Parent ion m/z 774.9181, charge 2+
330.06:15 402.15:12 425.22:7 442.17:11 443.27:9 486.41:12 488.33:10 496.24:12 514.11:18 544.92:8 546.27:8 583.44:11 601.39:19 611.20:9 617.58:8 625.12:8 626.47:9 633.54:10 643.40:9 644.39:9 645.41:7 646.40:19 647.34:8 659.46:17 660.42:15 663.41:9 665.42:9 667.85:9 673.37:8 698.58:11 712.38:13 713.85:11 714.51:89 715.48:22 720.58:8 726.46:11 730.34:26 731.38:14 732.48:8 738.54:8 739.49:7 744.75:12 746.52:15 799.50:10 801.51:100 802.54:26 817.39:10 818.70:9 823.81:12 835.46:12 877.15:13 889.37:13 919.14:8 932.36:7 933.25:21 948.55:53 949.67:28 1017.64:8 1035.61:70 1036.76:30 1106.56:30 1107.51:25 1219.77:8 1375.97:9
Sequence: SEILASFSPESLLR
Probability correct: 99%
Chemical formula: C69H113N17O23 | Mass error: +1.4 ppm | Bond coverage: 8 of 13 | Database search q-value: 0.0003 | Neutral mass: 1547.822 Da
Fragment ions:
b3	330.06
b4-H2O	425.22
b4	443.27
a5	486.41
y4	488.33
b5-H2O	496.24
y10-H2O^2+	544.92
b6-H2O	583.44
b6	601.39
y6	714.51
y6 isotope	715.48
b7-H2O	730.34
b7-H2O isotope	731.38
y7	801.51
y7 isotope	802.54
b8-H2O	817.39
b8	835.46
b9	932.36
y8	948.55
y8 isotope	949.67
y9-H2O	1017.64
y9	1035.61
y9 isotope	1036.76
y10	1106.56
y10 isotope	1107.51
y11	1219.77

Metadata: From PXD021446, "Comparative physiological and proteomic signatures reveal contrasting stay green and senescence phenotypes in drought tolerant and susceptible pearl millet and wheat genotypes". Organisms in this study: Triticum aestivum and [Pennisetum] glaucum subsp. monodii. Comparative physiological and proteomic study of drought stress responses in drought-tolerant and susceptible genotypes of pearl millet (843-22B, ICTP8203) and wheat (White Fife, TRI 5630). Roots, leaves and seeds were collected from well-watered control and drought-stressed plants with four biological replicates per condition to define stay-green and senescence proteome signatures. Proteins were subjected to digestion with trypsin. Acquired on LTQ Orbitrap Elite with CID. The fragment scans are low resolution (about ±0.5 m/z).